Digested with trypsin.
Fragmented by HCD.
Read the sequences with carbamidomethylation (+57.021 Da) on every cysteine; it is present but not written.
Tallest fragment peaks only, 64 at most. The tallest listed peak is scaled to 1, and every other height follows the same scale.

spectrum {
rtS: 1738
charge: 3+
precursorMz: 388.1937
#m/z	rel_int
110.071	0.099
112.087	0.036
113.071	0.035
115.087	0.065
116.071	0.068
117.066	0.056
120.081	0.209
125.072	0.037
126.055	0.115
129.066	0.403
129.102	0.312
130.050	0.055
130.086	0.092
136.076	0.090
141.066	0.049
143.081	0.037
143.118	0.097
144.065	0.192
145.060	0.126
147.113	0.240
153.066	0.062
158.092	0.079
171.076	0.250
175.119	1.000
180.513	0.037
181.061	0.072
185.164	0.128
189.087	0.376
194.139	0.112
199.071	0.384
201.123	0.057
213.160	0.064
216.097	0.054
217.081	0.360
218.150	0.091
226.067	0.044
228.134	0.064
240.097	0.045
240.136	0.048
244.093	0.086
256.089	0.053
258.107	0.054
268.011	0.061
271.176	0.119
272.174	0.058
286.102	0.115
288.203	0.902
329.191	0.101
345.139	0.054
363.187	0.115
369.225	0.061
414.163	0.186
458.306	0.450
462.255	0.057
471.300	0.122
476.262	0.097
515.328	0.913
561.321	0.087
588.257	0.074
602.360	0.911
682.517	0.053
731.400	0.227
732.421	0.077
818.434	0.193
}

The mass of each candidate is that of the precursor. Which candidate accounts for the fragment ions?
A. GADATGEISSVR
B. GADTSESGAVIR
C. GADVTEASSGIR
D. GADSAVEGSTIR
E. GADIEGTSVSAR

It is B, GADTSESGAVIR.

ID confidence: 99%
Assigned peaks:
| m/z | ion |
|---|---|
| 112.087 | imm. R-NH3 |
| 117.066 | internal SG-CO |
| 129.066 | b2 |
| 145.060 | internal SG |
| 158.092 | y1-NH3 |
| 171.076 | internal TS-H2O |
| 175.119 | y1 |
| 185.164 | internal VI-CO |
| 189.087 | internal TS |
| 194.139 | y3^2 |
| 199.071 | internal DT-H2O |
| 213.160 | internal VI |
| 216.097 | a3 |
| 217.081 | internal DT |
| 228.134 | internal GAV |
| 244.093 | b3 |
| 271.176 | y2-NH3 |
| 288.203 | y2 |
| 345.139 | b4 |
| 414.163 | b5-H2O |
| 458.306 | y4 |
| 515.328 | y5 |
| 602.360 | y6 |
| 731.400 | y7 |
| 818.434 | y8 |